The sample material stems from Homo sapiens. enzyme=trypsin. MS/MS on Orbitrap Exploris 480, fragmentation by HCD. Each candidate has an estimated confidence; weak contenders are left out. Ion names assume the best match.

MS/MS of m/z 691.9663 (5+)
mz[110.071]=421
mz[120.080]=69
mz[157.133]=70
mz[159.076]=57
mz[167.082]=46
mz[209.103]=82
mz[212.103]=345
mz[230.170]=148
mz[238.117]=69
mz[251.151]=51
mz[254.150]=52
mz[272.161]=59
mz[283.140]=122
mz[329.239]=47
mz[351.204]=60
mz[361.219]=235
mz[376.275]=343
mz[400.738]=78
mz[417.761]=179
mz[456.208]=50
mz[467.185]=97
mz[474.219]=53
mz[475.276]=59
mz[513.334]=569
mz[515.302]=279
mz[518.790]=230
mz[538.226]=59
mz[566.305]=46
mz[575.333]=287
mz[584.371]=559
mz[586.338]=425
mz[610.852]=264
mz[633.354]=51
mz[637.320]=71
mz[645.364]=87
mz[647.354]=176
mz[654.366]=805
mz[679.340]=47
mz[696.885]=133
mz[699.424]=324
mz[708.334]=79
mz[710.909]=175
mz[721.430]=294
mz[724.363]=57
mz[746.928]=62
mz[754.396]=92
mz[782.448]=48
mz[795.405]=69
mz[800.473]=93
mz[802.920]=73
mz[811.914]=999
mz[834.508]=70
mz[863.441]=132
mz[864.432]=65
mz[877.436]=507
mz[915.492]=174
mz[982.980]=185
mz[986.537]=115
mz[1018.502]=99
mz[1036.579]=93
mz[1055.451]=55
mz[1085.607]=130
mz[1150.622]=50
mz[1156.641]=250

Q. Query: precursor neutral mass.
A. The expression (m/z − 1.00728) × 5 evaluates to 3454.795 Da.

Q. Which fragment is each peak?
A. y1 +K(tmt) at 376.275, y2 +H at 513.334, y3 +A at 584.371, y4 +H at 721.430, y4²⁺ at 361.219, y5 +L at 834.508, y5²⁺ at 417.761, y6²⁺ +D at 475.276, y7 +S at 1036.579, y7²⁺ at 518.790, y8²⁺ +L at 575.333, y9²⁺ +A at 610.852, y10²⁺ +S at 654.366, y11²⁺ +L at 710.909, b1 +(tmt)-V at 329.239, b3 +AD at 515.302, b4 +A at 586.338, b5 +L at 699.424, b6 +T at 800.473, b7 +N(deam) at 915.492, b8 +A at 986.537, b9 +V at 1085.607, b10 +A at 1156.641, b11²⁺ +H at 647.354, b12²⁺ +V at 696.885, b13²⁺ +D at 754.396, b14²⁺ +D at 811.914, b15²⁺ +M at 877.436, b17²⁺ +PN at 982.980, b18²⁺ +A at 1018.502, y10-H2O²⁺ at 645.364, int SA at 159.076, int AH at 209.103, int PN at 212.103, int LH at 251.151, int ALS-H2O at 254.150, int ALS at 272.161, int PNA at 283.140, int HVDD at 467.185, immonium H at 110.071, tag ion at 230.170

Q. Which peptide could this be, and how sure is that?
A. {"(tmt)-VADALTN(deam)AVAHVDDMPNALSALSDLHAHK(tmt)": 0.99}

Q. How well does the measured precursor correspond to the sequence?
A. By calculation the m/z is 691.9657, which means an error of +0.9 ppm.

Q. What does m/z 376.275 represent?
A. Identity of m/z 376.275: y1 - the last residue (K), charge 1+.

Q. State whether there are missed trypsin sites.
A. The peptide contains none.

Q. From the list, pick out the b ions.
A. b1, b3, b4, b5, b6, b7, b8, b9, b10, b11, b12, b13, b14, b15, b17 and b18.